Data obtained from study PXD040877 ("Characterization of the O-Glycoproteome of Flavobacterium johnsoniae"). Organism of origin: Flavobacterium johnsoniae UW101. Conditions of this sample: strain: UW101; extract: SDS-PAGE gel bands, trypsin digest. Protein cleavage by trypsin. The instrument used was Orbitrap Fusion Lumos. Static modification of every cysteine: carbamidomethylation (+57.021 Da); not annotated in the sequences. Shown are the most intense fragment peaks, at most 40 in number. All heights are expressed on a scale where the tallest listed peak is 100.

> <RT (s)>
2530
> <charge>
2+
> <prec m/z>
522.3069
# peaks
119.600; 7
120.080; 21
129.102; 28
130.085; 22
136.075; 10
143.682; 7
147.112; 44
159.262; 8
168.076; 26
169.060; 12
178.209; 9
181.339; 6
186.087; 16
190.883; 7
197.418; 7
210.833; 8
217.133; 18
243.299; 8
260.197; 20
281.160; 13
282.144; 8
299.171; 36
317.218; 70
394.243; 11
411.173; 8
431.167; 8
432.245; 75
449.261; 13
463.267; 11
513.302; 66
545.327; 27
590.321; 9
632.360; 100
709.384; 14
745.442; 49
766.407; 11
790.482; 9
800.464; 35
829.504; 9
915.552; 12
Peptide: QGLLSIN(deam)GLK (almost certain)
Modified residues: deamidation on N7 | Monoisotopic mass: 1042.6023 Da | Share of listed intensity explained: 75% | Bond coverage: 9 of 9 | Protein match: Lon protease (lon, A5FG89) | Position in protein: 216-225 | Organism: Flavobacterium johnsoniae | Precursor neutral mass: 1042.599 Da
Marked peaks: y6 = 632.36 | y4 = 432.25 | y3 = 317.22 | parent-H2O^2 = 513.30 | y7 = 745.44 | y1 = 147.11 | b3 = 299.17 | y1-H2O = 129.10 | y5 = 545.33 | b2-H2O = 168.08 | y1-NH3 = 130.09 | y2 = 260.20 | b2 = 186.09 | b7-H2O = 709.38 | b3-H2O = 281.16 | b2-NH3 = 169.06 | y9 = 915.55 | b4-H2O = 394.24 | b8-H2O = 766.41 | b3-NH3 = 282.14